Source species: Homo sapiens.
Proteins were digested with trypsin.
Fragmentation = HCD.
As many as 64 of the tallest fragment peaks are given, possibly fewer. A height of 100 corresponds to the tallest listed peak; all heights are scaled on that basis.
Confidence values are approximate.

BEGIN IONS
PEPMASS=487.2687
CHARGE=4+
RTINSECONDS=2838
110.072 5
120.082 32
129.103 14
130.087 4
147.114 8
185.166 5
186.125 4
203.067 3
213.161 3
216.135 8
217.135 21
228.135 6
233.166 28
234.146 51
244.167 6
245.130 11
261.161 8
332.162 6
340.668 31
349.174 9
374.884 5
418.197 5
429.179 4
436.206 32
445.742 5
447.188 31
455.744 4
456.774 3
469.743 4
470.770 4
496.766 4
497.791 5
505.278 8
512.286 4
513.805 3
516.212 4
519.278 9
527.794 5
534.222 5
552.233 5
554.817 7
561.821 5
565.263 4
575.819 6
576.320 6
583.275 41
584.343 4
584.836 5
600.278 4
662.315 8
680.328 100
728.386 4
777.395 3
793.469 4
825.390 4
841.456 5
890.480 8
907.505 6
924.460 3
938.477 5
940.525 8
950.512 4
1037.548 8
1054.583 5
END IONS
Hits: {"LFDSHKLVLNVPFSDSK": "98%"}
Modifications: none
Calculated mass: 1945.0309 Da
Explained intensity: 77%
Cleavages seen: 10 of 16
Protein: Protein-arginine deiminase type-1 (PADI1, Q9ULC6)
Location: 193-209
Organism: Homo sapiens
Peak assignments: 680.328: y6 | 234.146: y2 | 583.275: y5 | 120.082: immonium F | 436.206: y4 | 447.188: int PFSD | 340.668: y6++ | 233.166: a2 | 217.135: int PF-CO | 129.103: y1-H2O | 245.130: int PF | 349.174: y3 | 147.114: y1 | 261.161: b2 | 662.315: y6-H2O | 216.135: y2-H2O | 940.525: b8 | 332.162: int PFS | 228.135: int LN | 576.320: b10-NH3++ 13C | 575.819: b10-NH3++ | 841.456: b7 | 534.222: int PFSDS | 185.166: int LV-CO | 110.072: immonium H | 418.197: y4-H2O | 600.278: b5 | 565.263: y5-H2O | 130.087: y1-NH3 | 470.770: b8++ | 203.067: int DS | 213.161: int LV